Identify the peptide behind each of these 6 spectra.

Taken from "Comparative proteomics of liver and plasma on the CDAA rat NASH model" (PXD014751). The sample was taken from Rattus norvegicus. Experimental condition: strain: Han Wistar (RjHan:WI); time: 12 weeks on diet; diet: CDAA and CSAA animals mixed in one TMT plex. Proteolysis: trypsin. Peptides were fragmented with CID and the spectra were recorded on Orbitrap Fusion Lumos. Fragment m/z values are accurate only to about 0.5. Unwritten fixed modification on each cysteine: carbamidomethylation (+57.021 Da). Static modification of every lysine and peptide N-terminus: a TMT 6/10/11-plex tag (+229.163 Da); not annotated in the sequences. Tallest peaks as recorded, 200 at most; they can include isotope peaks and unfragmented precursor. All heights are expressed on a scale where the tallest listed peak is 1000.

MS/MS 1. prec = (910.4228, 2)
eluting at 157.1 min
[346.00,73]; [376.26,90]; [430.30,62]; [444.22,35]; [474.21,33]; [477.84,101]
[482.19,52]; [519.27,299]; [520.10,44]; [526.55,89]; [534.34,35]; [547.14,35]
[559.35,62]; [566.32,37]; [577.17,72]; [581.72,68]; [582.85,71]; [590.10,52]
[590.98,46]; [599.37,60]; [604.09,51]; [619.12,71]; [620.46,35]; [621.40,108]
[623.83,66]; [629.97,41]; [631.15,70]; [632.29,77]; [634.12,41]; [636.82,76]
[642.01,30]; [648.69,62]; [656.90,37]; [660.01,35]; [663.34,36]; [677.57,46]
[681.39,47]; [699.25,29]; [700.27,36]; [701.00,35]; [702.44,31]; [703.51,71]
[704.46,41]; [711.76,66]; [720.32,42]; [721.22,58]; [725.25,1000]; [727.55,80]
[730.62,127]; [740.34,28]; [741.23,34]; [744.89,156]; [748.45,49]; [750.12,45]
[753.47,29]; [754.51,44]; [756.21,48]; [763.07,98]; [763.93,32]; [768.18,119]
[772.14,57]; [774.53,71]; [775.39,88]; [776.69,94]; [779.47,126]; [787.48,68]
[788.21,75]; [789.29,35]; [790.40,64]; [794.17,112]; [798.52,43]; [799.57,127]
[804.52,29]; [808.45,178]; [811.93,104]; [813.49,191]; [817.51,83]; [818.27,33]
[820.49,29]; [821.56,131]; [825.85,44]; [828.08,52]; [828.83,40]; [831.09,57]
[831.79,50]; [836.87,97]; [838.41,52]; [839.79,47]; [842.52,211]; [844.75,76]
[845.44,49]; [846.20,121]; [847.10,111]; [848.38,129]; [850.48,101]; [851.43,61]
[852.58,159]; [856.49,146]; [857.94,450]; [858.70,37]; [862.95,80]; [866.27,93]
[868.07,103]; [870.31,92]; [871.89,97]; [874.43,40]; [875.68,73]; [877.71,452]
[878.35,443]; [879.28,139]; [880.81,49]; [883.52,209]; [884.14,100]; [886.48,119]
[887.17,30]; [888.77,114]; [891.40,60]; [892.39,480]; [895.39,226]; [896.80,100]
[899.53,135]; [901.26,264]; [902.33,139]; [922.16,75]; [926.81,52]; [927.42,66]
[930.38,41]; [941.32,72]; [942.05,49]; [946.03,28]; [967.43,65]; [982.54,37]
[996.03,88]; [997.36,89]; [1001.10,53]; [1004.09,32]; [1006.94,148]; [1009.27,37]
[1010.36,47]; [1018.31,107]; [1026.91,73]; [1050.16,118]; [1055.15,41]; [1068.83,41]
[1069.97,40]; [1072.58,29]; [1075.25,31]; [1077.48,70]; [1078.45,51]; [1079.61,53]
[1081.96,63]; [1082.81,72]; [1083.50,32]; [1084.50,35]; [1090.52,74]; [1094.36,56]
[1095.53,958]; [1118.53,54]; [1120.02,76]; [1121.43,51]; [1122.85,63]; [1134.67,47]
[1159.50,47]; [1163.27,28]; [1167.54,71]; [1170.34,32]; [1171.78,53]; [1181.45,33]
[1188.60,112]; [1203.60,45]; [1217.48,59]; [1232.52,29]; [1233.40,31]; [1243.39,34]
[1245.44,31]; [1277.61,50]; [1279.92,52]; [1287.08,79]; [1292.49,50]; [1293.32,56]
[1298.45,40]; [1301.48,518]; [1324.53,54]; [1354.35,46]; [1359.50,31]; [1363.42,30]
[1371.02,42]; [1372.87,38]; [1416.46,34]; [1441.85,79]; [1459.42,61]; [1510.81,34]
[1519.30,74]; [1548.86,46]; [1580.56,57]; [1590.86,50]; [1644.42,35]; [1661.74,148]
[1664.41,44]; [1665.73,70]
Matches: {"SSDLFNSDGYGSWR": 0.90}
Neutral mass: 1818.831 Da
Assignments: 376.26 = a_2, 519.27 = b_3, 520.10 = b_3 M+1, 632.29 = b_4, 725.25 = y_6, 779.47 = b_5, 901.26 = p-H2O²⁺, 927.42 = y_8, 1077.48 = b_8-H2O, 1095.53 = b_8, 1188.60 = y_10, 1301.48 = y_11

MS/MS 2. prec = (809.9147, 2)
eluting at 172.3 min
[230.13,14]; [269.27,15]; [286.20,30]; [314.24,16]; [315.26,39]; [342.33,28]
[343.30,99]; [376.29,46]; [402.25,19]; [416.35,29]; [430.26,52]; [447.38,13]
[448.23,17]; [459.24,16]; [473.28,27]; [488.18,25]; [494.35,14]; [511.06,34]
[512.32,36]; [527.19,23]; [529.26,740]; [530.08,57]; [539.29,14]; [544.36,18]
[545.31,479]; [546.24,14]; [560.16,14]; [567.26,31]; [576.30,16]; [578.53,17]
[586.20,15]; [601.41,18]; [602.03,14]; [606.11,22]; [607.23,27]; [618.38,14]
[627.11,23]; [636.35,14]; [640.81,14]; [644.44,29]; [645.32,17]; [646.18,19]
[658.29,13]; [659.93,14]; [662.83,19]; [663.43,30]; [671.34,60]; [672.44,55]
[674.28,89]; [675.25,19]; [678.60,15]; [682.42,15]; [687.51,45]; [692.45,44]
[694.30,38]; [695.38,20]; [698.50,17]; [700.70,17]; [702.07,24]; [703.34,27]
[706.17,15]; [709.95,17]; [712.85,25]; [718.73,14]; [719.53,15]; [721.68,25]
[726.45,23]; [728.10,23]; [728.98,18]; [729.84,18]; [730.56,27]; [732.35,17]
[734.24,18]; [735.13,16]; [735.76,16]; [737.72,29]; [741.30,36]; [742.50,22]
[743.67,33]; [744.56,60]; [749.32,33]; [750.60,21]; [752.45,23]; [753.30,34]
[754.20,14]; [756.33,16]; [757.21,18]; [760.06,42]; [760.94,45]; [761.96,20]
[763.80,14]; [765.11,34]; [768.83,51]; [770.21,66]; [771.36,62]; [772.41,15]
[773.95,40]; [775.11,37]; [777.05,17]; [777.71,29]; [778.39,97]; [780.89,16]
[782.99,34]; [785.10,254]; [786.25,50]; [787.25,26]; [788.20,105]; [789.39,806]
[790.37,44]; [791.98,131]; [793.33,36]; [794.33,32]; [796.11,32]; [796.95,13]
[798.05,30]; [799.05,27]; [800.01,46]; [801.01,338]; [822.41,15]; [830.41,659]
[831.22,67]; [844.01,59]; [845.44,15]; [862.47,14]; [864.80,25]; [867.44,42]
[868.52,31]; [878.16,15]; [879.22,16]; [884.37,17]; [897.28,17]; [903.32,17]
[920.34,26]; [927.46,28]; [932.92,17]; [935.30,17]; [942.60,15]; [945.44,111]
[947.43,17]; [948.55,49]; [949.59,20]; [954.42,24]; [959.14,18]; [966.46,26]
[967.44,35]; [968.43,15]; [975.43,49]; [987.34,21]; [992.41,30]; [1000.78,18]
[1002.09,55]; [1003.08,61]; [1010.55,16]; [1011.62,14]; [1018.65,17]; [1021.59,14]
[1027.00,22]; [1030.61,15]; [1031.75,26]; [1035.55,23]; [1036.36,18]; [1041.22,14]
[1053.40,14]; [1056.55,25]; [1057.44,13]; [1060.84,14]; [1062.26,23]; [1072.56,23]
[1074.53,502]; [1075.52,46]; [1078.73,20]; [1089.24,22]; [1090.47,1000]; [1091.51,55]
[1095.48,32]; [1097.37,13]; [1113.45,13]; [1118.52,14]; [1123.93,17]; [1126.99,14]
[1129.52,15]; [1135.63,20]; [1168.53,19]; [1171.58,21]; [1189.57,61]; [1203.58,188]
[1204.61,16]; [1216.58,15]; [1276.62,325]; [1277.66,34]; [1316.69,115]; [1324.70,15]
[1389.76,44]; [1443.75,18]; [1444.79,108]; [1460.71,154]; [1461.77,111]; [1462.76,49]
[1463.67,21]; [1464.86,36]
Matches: {"ISDEDWDIIQR": 0.99}
Neutral mass: 1617.815 Da
Assignments: 286.20 = y_2-NH3, 315.26 = a_1, 343.30 = b_1, 416.35 = y_3, 430.26 = b_2, 512.32 = y_4-NH3, 529.26 = y_4, 530.08 = y_4 M+1, 545.31 = b_3, 546.24 = b_3 M+1, 644.44 = y_5, 674.28 = b_4, 675.25 = b_4 M+1, 789.39 = b_5, 790.37 = b_5 M+1, 801.01 = p-H2O²⁺, 830.41 = y_6, 831.22 = y_6 M+1, 927.46 = y_7-H2O, 945.44 = y_7, 975.43 = b_6, 1056.55 = y_8-H2O, 1057.44 = y_8-H2O M+1, 1072.56 = b_7-H2O, 1074.53 = y_8, 1075.52 = y_8 M+1, 1090.47 = b_7, 1091.51 = b_7 M+1, 1171.58 = y_9-H2O, 1189.57 = y_9, 1203.58 = b_8, 1204.61 = b_8 M+1, 1276.62 = y_10, 1277.66 = y_10 M+1, 1316.69 = b_9, 1444.79 = b_10

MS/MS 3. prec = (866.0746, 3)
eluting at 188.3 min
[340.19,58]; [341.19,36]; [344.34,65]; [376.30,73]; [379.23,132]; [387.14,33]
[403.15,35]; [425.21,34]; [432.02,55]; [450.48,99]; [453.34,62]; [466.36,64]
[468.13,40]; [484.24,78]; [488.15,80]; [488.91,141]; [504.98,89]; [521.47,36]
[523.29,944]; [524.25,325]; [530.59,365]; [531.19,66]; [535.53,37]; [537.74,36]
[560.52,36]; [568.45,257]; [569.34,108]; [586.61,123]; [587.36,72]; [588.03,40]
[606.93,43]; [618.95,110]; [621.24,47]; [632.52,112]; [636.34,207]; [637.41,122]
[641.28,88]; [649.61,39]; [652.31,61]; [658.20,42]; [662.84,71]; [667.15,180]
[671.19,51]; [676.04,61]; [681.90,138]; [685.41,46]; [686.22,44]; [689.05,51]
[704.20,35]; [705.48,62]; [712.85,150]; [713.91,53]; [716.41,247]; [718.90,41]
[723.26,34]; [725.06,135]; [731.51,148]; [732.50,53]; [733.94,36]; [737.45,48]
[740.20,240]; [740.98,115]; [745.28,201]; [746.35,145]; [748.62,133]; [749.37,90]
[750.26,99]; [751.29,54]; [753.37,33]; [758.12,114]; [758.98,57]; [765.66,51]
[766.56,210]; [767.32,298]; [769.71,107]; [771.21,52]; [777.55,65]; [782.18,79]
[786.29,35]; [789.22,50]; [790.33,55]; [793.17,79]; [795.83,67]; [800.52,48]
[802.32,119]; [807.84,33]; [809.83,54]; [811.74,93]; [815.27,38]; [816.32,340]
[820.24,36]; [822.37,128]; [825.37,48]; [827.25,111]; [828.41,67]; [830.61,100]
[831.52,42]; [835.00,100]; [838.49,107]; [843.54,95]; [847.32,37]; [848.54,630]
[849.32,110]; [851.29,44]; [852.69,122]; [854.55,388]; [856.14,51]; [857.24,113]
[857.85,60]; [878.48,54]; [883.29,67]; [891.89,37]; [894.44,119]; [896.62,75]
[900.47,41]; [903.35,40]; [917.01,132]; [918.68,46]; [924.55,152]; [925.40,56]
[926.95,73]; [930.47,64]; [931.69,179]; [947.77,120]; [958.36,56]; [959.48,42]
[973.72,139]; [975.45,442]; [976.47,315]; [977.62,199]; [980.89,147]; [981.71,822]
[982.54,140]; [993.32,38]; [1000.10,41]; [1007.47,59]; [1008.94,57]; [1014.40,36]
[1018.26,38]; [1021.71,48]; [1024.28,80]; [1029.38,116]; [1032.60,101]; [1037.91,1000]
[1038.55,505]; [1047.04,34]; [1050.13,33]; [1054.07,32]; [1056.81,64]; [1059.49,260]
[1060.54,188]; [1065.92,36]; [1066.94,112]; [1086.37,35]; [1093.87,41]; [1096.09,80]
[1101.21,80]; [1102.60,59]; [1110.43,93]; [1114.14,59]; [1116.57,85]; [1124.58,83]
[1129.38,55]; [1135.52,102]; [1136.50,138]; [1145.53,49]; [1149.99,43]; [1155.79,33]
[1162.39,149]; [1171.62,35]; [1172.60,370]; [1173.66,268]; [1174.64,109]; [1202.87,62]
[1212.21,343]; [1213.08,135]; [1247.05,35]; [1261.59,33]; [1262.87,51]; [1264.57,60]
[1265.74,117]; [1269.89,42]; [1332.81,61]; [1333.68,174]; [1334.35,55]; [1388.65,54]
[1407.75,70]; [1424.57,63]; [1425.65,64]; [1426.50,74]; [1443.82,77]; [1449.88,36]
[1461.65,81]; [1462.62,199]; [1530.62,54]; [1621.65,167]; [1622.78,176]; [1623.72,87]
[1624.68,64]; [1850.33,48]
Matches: {"CNQIANELCECPELLGSGFR": 0.99}
Neutral mass: 2595.202 Da
Assignments: 379.23 = y_3, 523.29 = y_5, 524.25 = y_5 M+1, 568.45 = y_10²⁺, 636.34 = y_6, 712.85 = y_12²⁺, 731.51 = b_10²⁺, 745.28 = b_4, 749.37 = y_7, 802.32 = b_11-H2O²⁺, 816.32 = b_5, 878.48 = y_8, 924.55 = b_13²⁺, 930.47 = b_6, 975.45 = y_9, 976.47 = y_9 M+1, 980.89 = b_14²⁺, 1037.91 = b_15²⁺, 1047.04 = y_18²⁺, 1059.49 = b_7, 1060.54 = b_7 M+1, 1135.52 = y_10, 1172.60 = b_8, 1173.66 = b_8 M+1, 1264.57 = y_11, 1424.57 = y_12, 1425.65 = y_12 M+1, 1461.65 = b_10, 1621.65 = b_11, 1622.78 = b_11 M+1

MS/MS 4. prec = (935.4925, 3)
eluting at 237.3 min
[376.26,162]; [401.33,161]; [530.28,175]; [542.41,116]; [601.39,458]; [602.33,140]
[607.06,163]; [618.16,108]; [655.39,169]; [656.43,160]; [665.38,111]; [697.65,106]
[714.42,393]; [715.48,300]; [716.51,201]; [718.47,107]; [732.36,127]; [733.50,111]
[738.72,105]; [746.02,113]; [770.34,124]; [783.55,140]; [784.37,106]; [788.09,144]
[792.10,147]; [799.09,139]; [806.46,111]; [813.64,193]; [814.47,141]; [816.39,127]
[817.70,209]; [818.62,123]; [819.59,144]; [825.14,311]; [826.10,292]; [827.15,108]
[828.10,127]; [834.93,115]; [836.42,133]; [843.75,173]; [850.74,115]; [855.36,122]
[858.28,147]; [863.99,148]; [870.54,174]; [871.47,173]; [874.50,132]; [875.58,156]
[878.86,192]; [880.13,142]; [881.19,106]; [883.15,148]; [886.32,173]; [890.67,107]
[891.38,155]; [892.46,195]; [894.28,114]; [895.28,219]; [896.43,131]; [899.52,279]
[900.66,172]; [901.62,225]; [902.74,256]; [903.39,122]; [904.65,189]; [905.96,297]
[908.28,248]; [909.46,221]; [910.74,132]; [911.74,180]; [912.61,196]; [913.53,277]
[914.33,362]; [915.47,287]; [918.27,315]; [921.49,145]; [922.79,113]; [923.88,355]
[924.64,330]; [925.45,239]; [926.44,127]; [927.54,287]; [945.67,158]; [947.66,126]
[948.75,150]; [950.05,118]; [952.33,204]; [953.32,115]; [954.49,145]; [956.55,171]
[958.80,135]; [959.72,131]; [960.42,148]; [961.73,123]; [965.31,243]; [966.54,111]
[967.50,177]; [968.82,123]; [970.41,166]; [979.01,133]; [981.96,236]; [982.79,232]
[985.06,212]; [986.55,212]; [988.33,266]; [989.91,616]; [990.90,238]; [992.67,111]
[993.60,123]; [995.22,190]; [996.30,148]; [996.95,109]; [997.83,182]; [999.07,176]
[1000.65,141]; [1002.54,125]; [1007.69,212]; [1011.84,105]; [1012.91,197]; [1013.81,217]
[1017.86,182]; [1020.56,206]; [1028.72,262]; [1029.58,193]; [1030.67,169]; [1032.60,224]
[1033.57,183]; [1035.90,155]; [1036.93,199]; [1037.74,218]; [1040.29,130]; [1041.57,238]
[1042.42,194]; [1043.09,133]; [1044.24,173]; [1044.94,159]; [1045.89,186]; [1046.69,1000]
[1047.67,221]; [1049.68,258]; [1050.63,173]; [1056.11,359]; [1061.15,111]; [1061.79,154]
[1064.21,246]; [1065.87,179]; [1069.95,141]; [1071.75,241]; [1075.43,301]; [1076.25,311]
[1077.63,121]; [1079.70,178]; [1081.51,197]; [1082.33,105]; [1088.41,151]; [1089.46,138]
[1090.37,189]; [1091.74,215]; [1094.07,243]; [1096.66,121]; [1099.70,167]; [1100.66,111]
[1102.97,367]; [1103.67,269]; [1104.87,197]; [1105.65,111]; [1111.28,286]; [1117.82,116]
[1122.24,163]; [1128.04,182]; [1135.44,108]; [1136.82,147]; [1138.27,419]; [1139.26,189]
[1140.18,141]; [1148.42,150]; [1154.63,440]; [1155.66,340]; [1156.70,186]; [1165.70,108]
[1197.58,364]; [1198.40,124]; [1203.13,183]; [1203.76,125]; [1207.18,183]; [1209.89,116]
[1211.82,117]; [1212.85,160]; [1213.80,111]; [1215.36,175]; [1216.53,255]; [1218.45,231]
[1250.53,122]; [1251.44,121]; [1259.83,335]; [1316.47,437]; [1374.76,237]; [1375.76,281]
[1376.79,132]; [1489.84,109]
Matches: {"IGAAIQEELGYNCQTGGVIAEILR": 0.99}
Neutral mass: 2803.456 Da
Assignments: 401.33 = y_3, 530.28 = y_4, 542.41 = b_4, 601.39 = y_5, 602.33 = y_5 M+1, 655.39 = b_5, 714.42 = y_6, 783.55 = b_6, 825.14 = b_13²⁺, 870.54 = y_8, 912.61 = b_7, 927.54 = y_9, 1041.57 = b_8, 1042.42 = b_8 M+1, 1075.43 = y_19²⁺, 1102.97 = b_19²⁺, 1138.27 = b_20²⁺, 1154.63 = b_9, 1155.66 = b_9 M+1, 1156.70 = y_11, 1374.76 = b_11

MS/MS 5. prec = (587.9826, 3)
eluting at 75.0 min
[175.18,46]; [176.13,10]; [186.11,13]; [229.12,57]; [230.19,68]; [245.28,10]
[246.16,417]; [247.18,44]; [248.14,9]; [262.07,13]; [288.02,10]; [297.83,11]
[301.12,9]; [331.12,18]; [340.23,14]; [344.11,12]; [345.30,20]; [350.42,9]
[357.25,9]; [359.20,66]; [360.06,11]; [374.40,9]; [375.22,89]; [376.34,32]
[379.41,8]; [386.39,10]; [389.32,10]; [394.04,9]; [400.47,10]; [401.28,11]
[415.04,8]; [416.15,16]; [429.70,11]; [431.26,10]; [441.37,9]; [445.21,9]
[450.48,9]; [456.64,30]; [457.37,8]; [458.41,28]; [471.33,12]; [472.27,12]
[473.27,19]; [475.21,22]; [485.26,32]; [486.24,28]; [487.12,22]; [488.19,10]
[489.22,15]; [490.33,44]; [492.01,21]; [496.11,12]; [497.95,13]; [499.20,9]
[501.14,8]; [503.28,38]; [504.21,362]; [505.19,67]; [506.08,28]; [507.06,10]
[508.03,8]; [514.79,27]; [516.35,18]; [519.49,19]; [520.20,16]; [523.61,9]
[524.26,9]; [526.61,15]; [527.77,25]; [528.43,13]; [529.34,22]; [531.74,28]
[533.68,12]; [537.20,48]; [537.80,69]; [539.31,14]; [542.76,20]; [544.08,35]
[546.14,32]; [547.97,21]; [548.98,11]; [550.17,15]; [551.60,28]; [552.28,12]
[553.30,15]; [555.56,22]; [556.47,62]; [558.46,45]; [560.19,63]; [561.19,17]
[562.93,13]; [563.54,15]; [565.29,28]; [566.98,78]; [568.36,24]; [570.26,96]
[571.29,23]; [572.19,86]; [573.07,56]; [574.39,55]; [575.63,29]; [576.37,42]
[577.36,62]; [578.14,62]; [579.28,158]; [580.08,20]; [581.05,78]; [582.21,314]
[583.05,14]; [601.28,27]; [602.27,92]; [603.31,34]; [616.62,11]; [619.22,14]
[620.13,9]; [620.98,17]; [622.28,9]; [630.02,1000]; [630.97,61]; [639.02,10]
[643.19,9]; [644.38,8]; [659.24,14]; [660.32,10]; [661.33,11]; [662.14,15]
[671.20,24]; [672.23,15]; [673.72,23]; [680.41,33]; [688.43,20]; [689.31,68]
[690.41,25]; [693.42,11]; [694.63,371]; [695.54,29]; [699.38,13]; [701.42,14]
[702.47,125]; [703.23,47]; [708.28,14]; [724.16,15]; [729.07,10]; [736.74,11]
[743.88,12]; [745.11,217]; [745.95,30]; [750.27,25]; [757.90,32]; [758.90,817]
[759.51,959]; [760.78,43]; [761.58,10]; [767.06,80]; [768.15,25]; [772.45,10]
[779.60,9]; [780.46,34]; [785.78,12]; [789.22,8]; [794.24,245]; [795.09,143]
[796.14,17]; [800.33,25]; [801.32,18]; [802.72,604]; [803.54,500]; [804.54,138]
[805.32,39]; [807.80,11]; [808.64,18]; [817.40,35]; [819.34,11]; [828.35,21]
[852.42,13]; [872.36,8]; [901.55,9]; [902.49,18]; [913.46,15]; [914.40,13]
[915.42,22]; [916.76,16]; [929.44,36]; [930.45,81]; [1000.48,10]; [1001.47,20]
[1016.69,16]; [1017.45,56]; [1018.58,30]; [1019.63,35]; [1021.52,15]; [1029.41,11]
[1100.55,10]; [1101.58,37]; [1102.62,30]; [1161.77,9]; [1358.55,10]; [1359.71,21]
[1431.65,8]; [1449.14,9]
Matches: {"EGSVSPKDEEAR": 0.99}
Neutral mass: 1760.926 Da
Assignments: 175.18 = y_1, 229.12 = y_2-NH3, 246.16 = y_2, 359.20 = b_1, 360.06 = b_1 M+1, 375.22 = y_3, 376.34 = y_3 M+1, 475.21 = a_3, 485.26 = b_3-H2O, 503.28 = b_3, 504.21 = y_4, 505.19 = y_4 M+1, 582.21 = p-H2O³⁺, 601.28 = y_5-H2O, 602.27 = b_4 or y_5-NH3, 630.02 = b_8²⁺, 689.31 = b_5, 690.41 = b_5 M+1, 694.63 = b_9²⁺, 702.47 = y_11²⁺, 758.90 = b_10²⁺, 794.24 = b_11²⁺

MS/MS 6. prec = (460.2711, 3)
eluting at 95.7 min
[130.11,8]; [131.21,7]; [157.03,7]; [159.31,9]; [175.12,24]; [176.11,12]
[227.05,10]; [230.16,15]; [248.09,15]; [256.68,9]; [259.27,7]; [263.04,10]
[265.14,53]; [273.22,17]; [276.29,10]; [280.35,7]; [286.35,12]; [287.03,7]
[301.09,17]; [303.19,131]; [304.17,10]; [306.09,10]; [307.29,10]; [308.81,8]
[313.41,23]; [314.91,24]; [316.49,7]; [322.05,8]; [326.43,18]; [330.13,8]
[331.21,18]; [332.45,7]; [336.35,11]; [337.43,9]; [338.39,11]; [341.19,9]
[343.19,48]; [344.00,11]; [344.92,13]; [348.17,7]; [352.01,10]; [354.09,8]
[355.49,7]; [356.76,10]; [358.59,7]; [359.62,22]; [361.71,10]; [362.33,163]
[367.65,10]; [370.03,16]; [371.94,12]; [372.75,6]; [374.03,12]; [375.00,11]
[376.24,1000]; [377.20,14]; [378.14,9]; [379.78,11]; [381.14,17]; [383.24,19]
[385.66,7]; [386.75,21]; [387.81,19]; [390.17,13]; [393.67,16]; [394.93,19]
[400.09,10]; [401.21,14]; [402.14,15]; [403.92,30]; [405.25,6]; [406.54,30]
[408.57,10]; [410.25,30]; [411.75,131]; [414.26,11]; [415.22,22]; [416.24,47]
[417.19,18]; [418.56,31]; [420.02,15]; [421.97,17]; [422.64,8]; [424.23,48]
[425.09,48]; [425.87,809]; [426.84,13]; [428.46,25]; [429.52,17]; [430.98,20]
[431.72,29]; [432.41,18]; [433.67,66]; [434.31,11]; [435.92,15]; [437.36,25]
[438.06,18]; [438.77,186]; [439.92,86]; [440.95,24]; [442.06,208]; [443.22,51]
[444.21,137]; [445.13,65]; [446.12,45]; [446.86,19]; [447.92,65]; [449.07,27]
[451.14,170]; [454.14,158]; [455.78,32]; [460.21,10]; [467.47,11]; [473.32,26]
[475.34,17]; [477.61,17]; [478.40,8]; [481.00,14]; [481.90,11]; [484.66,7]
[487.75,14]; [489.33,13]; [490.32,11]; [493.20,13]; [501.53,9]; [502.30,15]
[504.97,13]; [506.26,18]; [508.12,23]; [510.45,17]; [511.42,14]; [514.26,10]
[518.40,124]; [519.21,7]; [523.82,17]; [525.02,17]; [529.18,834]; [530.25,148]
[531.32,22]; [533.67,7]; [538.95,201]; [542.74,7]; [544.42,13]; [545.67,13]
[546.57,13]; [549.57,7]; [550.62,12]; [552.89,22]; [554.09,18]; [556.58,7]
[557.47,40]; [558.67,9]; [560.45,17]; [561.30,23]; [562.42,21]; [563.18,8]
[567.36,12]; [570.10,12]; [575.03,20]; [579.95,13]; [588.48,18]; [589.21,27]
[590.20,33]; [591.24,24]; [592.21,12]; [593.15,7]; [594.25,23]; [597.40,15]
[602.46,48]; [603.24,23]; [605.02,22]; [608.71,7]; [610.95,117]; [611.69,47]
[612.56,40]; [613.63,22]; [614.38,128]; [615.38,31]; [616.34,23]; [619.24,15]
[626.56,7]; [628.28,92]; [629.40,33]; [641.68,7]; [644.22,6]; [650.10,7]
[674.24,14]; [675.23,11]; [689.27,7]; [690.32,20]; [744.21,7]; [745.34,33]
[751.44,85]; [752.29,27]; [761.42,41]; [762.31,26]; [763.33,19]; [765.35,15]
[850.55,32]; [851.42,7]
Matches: {"TLIGHVPEQR": 0.99}
Neutral mass: 1377.791 Da
Assignments: 175.12 = y_1, 303.19 = y_2 or a_1, 376.24 = b_5²⁺, 411.75 = y_7²⁺, 416.24 = a_2, 425.87 = b_6²⁺, 444.21 = b_2, 454.14 = p-H2O³⁺, 529.18 = y_4, 530.25 = y_4 M+1, 538.95 = b_8²⁺, 614.38 = b_4, 615.38 = b_4 M+1, 628.28 = y_5, 629.40 = y_5 M+1, 751.44 = b_5, 752.29 = b_5 M+1, 850.55 = b_6, 851.42 = b_6 M+1